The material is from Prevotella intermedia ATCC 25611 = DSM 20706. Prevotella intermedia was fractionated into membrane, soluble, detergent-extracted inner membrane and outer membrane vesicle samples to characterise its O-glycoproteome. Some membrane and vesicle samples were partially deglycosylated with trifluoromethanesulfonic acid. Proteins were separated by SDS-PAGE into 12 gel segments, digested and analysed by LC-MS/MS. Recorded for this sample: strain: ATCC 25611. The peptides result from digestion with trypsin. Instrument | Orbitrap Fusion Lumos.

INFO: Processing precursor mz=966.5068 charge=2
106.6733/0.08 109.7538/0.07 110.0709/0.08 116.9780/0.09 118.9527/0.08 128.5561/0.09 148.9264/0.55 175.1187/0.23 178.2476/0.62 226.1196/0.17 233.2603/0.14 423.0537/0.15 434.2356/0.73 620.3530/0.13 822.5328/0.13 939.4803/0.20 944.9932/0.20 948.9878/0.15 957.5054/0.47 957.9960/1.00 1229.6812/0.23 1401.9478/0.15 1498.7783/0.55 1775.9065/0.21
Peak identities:
- immonium H, 110.0709
- y1+, 175.1187
- y4+, 434.2356
- p-H2O++, 957.5054
- p-NH3++, 957.9960
- b10+, 1229.6812
- b13+, 1498.7783
- y16+, 1775.9065
Likeliest peptide: RFYITNVVVHGPDGTTR - 90%
Intensity explained: 54%; Bonds covered: 4 of 16; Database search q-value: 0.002; Measured neutral mass: 1930.999 Da; Order not fixed by the main ion series: F2-H10, G11-D13, G14-T16